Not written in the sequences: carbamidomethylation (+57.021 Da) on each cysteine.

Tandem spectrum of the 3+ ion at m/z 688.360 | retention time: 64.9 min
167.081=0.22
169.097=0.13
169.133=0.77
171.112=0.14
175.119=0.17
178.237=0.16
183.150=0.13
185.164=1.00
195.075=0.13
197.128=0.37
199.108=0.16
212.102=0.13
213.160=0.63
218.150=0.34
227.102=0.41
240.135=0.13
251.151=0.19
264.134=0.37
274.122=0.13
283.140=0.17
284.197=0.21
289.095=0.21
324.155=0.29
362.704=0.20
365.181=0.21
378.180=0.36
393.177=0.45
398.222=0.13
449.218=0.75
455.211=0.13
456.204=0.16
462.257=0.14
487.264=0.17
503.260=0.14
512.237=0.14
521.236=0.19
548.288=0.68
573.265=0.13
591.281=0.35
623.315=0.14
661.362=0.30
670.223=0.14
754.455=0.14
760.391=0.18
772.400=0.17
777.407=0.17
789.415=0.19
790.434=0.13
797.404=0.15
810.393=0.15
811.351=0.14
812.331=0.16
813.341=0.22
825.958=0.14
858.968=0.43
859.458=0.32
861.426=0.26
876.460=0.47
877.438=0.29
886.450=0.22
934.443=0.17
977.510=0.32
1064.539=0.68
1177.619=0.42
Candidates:
1. VIAAATQCALSTSQLVACAK (secure, 99%)
Chemical formula: C86H151N25O29S2 | Calculated mass: 2062.0551 Da | Matched intensity: 40% | Backbone bonds with an ion: 10 of 19 | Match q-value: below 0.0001 | Protein: Talin-2 (Tln2, Q71LX4) | Residues: 706-725 | Neutral mass: 2062.058 Da
Interpreted peaks: y2 at 218.15; y3 at 378.18; y4 at 449.22; y5 at 548.29; y8 at 876.46; y9 at 977.51; y10 at 1064.54; y11 at 1177.62; b2 at 213.16; b3 at 284.20; b9 at 886.45; y7-NH3 at 772.40; y15-H2O++ at 810.39; b8-H2O at 797.40; a2 at 185.16; internal VA at 171.11; internal QC at 289.10

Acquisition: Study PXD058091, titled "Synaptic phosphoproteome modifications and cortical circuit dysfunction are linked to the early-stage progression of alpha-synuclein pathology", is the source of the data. Sample from Mus musculus. Sample conditions: strain: C57; material: sensorimotor cortex homogenate; treatment: alpha-synuclein preformed fibrils; time: 3 months post-injection; extract: phosphopeptide enrichment (PolyMAC). Protease: trypsin. Spectra were acquired by HCD fragmentation; the instrument was Orbitrap Fusion Lumos.